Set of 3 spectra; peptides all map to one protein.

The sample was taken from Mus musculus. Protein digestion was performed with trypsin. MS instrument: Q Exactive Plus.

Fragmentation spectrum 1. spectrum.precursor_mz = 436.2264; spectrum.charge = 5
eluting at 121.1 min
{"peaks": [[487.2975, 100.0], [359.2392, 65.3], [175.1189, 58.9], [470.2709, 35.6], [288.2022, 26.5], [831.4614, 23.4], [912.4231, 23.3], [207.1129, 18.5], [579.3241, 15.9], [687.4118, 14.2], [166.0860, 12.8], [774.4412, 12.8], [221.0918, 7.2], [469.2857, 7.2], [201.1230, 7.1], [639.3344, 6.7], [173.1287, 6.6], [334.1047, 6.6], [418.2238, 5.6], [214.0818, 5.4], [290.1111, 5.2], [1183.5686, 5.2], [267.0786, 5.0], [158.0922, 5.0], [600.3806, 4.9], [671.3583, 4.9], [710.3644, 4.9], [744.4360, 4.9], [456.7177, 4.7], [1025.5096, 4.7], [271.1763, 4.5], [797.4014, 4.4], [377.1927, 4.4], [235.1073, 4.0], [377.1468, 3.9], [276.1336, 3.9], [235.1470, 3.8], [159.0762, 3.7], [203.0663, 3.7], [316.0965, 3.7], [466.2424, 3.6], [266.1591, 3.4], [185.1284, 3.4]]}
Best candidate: KHEALMSDLSAYGSSIQALR (0.99)
Peak labels: 175.1189 is y1 | 288.2022 is y2 | 359.2392 is y3 | 487.2975 is y4 | 600.3806 is y5 | 687.4118 is y6 | 774.4412 is y7 | 831.4614 is y8 | 266.1591 is b2 | 466.2424 is b4 | 579.3241 is b5 | 710.3644 is b6 | 797.4014 is b7 | 912.4231 is b8 | 456.7177 is b8^2+ | 1025.5096 is b9 | 1183.5686 is b11 | 158.0922 is y1-NH3 | 271.1763 is y2-NH3 | 469.2857 is y4-H2O | 470.2709 is y4-NH3 | 377.1927 is b3-H2O | 159.0762 is internal SA | 173.1287 is internal LS-CO | 185.1284 is internal AL | 201.1230 is internal LS | 203.0663 is internal SD | 207.1129 is internal AY-CO | 221.0918 is internal YG | 235.1073 is internal AY | 316.0965 is internal MSD-H2O | 334.1047 is internal MSD

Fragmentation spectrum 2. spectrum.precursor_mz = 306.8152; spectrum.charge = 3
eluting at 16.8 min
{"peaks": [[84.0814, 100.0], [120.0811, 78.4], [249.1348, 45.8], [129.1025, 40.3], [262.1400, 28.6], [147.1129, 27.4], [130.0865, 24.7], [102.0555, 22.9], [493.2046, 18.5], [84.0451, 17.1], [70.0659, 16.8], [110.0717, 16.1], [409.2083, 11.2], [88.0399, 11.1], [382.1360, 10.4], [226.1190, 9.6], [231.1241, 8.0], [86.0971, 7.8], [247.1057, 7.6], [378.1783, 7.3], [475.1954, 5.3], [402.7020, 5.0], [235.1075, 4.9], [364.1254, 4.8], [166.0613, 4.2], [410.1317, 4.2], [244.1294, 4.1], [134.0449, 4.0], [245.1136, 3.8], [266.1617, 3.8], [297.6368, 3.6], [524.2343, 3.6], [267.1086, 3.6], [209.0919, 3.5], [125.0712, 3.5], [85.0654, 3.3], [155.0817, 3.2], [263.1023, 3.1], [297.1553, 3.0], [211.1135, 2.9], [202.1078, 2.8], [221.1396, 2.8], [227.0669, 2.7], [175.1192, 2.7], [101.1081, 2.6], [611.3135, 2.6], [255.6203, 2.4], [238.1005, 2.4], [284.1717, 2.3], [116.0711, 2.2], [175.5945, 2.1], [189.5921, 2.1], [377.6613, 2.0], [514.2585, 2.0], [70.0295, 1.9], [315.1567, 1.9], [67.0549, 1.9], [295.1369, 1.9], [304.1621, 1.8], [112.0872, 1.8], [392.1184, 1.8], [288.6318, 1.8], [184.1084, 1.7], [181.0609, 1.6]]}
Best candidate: KHEDFDK (0.99)
Peak labels: 147.1129 is y1 | 262.1400 is y2 | 409.2083 is y3 | 524.2343 is y4 | 266.1617 is b2 | 255.6203 is b4^2+ | 129.1025 is y1-H2O | 130.0865 is y1-NH3 | 244.1294 is y2-H2O | 245.1136 is y2-NH3 | 249.1348 is b2-NH3 | 125.0712 is b2-NH3^2+ | 378.1783 is b3-NH3 | 189.5921 is b3-NH3^2+ | 493.2046 is b4-NH3 | 247.1057 is b4-NH3^2+ | 377.6613 is b6-H2O^2+ | 101.1081 is a1 | 235.1075 is internal DF-CO | 263.1023 is internal DF | 267.1086 is internal HE | 364.1254 is internal HED-H2O | 382.1360 is internal HED | 84.0451 is imm. E-H2O | 84.0814 is imm. K-NH3 | 88.0399 is imm. D | 102.0555 is imm. E | 110.0717 is imm. H | 120.0811 is imm. F

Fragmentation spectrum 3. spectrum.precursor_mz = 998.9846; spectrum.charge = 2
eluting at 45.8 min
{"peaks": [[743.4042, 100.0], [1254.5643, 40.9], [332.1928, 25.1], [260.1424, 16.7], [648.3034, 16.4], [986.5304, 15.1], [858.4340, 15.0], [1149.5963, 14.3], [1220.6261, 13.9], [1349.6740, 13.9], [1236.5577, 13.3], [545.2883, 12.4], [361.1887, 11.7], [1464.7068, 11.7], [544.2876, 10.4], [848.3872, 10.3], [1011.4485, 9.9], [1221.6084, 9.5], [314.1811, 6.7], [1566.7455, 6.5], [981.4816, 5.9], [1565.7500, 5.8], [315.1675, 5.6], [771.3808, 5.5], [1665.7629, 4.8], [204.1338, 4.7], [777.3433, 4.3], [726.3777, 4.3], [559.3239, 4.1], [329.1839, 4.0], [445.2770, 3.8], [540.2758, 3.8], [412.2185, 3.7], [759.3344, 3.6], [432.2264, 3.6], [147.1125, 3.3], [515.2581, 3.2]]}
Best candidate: MKTATDEAYKDPSNLQGK (0.99)
Peak labels: 147.1125 is y1 | 204.1338 is y2 | 332.1928 is y3 | 445.2770 is y4 | 559.3239 is y5 | 743.4042 is y7 | 858.4340 is y8 | 986.5304 is y9 | 1149.5963 is y10 | 1220.6261 is y11 | 1349.6740 is y12 | 1464.7068 is y13 | 1565.7500 is y14 | 260.1424 is b2 | 361.1887 is b3 | 432.2264 is b4 | 648.3034 is b6 | 777.3433 is b7 | 848.3872 is b8 | 1011.4485 is b9 | 1254.5643 is b11 | 1665.7629 is b15 | 314.1811 is y3-H2O | 315.1675 is y3-NH3 | 726.3777 is y7-NH3 | 515.2581 is b5-H2O | 759.3344 is b7-H2O | 1236.5577 is b11-H2O | 412.2185 is internal PSNL | 540.2758 is internal PSNLQ | 1566.7455 is y14 13C

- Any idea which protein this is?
  Spectrin alpha chain, non-erythrocytic 1 (Sptan1, P16546).